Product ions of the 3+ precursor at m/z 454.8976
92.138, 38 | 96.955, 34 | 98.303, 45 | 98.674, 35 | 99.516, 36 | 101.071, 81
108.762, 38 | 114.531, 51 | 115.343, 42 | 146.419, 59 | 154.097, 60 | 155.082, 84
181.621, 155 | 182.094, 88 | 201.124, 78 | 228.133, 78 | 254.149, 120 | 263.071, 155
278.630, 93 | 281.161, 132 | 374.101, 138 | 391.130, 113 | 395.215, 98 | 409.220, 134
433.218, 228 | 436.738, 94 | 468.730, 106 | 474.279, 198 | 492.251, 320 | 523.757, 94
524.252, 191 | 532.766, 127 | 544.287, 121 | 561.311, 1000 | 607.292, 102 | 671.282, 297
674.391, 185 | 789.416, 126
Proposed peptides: {"QAVQM(+15.99)DISGNRK": "99%"}
Molecular formula: C54H95N19O20S
Monoisotopic mass: 1361.6721 Da
Precursor error: -0.9 ppm
Matched intensity: 66%
Bonds covered: 6 of 11
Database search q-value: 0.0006
From protein: Small ribosomal subunit protein eS7y (RPS7B, Q9M885)
Peptide ends: one end was not made by the enzyme
Order not fixed by the main ion series: Q1-V3, G9-K12
Explained peaks:
m/z 474.279: y4
m/z 561.311: y5 +S
m/z 281.161: y5(2+)
m/z 674.391: y6 +I
m/z 789.416: y7 +D
m/z 395.215: y7(2+)
m/z 468.730: y8(2+) +M(+15.99)
m/z 532.766: y9(2+) +Q
m/z 544.287: y5-NH3
m/z 523.757: y9-H2O(2+)
m/z 524.252: y9-NH3(2+)
m/z 182.094: b2-H2O
m/z 409.220: b4-H2O
m/z 671.282: b6-H2O
m/z 101.071: a1
m/z 201.124: internal IS
m/z 228.133: internal VQ
m/z 263.071: internal M(+15.99)D
m/z 391.130: internal QM(+15.99)D

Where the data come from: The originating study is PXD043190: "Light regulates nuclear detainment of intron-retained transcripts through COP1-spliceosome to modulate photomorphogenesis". The sample was taken from Arabidopsis thaliana. The sample: genotype: DCS1 overexpression (YFP tag); treatment: immunoprecipitation bait DCS1 (YFP tag). Digestion enzyme: trypsin. Spectra were recorded on Orbitrap Fusion using HCD fragmentation.